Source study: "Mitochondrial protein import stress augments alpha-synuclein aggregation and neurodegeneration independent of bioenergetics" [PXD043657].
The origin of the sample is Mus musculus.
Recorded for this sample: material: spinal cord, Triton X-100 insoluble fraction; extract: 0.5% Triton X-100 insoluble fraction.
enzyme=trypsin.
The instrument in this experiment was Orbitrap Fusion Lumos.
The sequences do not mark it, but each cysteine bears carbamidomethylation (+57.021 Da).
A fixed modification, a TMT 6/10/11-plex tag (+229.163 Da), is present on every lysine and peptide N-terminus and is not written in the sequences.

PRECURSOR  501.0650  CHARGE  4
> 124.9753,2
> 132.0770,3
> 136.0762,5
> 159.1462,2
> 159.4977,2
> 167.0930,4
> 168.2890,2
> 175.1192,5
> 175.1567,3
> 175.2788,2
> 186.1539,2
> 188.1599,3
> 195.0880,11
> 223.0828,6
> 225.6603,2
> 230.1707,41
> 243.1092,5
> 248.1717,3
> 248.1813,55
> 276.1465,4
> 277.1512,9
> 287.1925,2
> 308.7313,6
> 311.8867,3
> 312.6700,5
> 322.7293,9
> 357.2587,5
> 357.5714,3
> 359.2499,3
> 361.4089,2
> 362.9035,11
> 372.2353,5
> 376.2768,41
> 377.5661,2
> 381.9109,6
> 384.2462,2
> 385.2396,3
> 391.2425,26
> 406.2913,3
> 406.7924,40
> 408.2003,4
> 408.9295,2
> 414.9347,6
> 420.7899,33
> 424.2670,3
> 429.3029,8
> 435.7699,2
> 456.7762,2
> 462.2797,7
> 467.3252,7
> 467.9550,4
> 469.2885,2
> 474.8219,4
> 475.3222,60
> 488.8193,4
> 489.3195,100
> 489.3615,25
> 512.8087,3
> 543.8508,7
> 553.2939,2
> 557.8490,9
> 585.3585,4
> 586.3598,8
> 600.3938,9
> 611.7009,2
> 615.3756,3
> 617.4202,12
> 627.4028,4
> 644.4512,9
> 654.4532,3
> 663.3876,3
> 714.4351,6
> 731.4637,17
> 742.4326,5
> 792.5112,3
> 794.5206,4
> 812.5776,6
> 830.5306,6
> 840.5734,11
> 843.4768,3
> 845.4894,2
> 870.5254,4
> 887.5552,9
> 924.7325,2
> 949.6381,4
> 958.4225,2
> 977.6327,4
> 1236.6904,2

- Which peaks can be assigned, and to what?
  y1 376.2768 | y2 489.3615 | y3 617.4202 | y4 731.4637 | y5 830.5306 | y6 887.5552 | y7^2+ 512.8087 | b1 287.1925 | b2 644.4512 | b2^2+ 322.7293 | b4 840.5734 | b4^2+ 420.7899 | b5 977.6327 | b5^2+ 489.3195 | b6^2+ 557.8490 | b6^3+ 372.2353 | b7^2+ 586.3598 | b7^3+ 391.2425 | b8^3+ 424.2670 | b9^3+ 462.2797 | y1-17 359.2499 | y3-17 600.3938 | y4-17 714.4351 | y6-17 870.5254 | y6-17^2+ 435.7699 | a4 812.5776 | a5 949.6381 | int. HG-28 167.0930 | int. HG 195.0880 | int. NQ 243.1092 | int. HGVN 408.2003 | tag ion 230.1707

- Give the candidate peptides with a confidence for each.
  GKPVHHGVNQLK
Assignment confidence: near certain

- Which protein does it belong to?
  Large ribosomal subunit protein eL15 (Rpl15, Q9CZM2), residues 82 to 93.

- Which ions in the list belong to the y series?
  y1, y2, y3, y4, y5, y6 and y7.

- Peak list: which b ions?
  b1, b2, b4, b5, b6, b7, b8 and b9.